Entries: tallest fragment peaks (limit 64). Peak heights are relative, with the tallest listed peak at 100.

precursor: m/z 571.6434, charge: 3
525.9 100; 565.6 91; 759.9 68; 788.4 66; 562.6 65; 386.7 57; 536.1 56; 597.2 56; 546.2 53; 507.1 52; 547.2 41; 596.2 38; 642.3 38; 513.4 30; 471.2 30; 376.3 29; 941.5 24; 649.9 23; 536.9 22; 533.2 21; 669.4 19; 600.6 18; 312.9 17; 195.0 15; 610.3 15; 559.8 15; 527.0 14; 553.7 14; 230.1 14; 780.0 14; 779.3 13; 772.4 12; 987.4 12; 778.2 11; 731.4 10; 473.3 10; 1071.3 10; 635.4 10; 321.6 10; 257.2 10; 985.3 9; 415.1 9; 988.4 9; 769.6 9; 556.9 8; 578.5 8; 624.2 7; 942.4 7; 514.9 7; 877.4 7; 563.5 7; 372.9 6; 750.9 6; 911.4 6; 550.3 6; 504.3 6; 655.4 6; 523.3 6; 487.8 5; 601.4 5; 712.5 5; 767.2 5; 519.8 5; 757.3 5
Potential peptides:
1. HGGYK(+229.16)PSDEHK(+229.16) | high
Modified residues: a TMT 6/10/11-plex tag on K5 and a TMT 6/10/11-plex tag on K11
Calculated monoisotopic mass: 1711.9048 Da
Mass error: +2.1 ppm
Matched intensity: 55%
Bond coverage: 9 of 10
Protein match: Creatine kinase B-type (CKB, P12277)
Precursor neutral mass: 1711.908 Da
Order not fixed by the main ion series: P6-S7
Peaks accounted for:
195.0 → b2
257.2 → y2^2
376.3 → y1
386.7 → b5^2
415.1 → b4
471.2 → y6^2
507.1 → y9^3
513.4 → y2
525.9 → y10^3
536.1 → b8^2
565.6 → precursor-H2O^3
642.3 → y3
649.9 → y7^2
669.4 → b10^2
731.4 → y8^2
750.9 → y9-H2O^2
757.3 → y4
759.9 → y9^2
772.4 → b5
788.4 → y10^2
941.5 → y6
942.4 → y6 iso1

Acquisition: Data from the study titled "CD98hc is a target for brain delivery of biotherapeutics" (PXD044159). The origin of the sample is Homo sapiens. Cleavage enzyme: trypsin. These are CID spectra acquired on Orbitrap Fusion. The fragment scans are low resolution (about ±0.5 m/z).